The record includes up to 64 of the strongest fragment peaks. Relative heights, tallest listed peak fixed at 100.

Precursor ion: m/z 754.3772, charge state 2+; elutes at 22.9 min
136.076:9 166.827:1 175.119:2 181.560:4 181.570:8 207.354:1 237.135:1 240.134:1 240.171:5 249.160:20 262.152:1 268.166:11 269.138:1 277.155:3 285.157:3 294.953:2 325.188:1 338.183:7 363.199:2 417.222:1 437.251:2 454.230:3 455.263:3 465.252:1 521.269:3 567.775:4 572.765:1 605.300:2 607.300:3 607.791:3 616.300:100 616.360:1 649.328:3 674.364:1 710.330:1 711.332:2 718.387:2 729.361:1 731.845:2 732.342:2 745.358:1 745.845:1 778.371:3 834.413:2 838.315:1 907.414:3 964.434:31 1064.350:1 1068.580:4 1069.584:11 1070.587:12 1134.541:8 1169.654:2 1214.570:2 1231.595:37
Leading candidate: YIPK(+42.01)GEEQSATSR
Confidence: secure
Mods: acetylation on K4
Precursor mass error: +5.6 ppm
Backbone bonds with an ion: 10 of 12
Source protein: Conserved oligomeric Golgi complex subunit 4 (COG4, Q06096)
Position in protein: 541-553
Species: Saccharomyces cerevisiae
Neutral mass: 1506.740 Da
Order taken from the database: Y1-I2, S9-A10
Assigned peaks: 175.119 = y1; 262.152 = y2; 363.199 = y3; 521.269 = y5; 649.328 = y6; 778.371 = y7; 907.414 = y8; 964.434 = y9; 1134.541 = y10; 567.775 = y10^2; 1231.595 = y11; 616.300 = y11^2; 277.155 = b2; 1214.570 = y11-17; 607.300 = y11-18^2; 607.791 = y11-17^2; 249.160 = a2; 240.171 = int. PK(+42.01)-28; 268.166 = int. PK(+42.01); 325.188 = int. PK(+42.01)G; 454.230 = int. PK(+42.01)GE; 711.332 = int. PK(+42.01)GEEQ; 136.076 = imm(Y)

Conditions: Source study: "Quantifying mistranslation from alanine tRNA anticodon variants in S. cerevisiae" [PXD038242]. Sample origin: Saccharomyces cerevisiae. Recorded for this sample: material: cells; medium: medium lacking leucine and uracil. The digest was prepared with trypsin. Spectra from Orbitrap Eclipse, fragmentation method HCD.